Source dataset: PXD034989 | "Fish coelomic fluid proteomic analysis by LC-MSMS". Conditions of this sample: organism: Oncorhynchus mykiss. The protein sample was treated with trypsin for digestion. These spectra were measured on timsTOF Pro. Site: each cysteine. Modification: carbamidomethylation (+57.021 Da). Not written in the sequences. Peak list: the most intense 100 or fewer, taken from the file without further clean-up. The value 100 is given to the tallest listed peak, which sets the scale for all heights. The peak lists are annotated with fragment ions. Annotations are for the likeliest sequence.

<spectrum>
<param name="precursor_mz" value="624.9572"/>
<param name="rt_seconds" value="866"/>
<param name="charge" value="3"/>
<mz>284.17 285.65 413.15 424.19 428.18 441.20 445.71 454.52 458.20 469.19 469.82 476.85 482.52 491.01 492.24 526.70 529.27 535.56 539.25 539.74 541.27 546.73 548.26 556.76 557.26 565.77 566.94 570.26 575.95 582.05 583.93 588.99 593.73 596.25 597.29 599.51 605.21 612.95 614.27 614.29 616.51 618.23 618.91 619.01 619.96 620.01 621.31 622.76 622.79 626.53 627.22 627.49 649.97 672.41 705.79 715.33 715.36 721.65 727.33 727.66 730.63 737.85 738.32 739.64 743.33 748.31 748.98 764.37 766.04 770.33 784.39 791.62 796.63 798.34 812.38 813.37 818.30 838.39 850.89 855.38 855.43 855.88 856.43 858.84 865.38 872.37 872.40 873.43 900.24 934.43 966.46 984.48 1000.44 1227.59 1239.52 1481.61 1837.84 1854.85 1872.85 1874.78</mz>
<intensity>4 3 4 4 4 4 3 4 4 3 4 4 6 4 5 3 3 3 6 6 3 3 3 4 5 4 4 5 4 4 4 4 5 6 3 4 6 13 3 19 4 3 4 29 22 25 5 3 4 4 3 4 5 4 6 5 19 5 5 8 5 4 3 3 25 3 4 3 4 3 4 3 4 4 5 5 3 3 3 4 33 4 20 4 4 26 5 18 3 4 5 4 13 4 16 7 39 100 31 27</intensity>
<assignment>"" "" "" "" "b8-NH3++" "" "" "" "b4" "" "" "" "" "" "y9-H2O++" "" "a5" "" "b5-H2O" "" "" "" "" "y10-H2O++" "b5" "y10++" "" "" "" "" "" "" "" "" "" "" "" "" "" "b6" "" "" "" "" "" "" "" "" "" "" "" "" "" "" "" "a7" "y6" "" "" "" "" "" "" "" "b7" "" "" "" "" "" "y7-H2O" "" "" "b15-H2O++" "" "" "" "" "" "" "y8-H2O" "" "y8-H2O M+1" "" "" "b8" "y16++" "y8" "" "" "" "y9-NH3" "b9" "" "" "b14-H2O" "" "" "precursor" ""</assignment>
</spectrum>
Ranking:
* ERGDVGEEQASPEDNIK, firm
PTMs: none
Chemical formula: C75H121N23O33
Error: +0.0 ppm
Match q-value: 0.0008
Precursor neutral mass: 1871.850 Da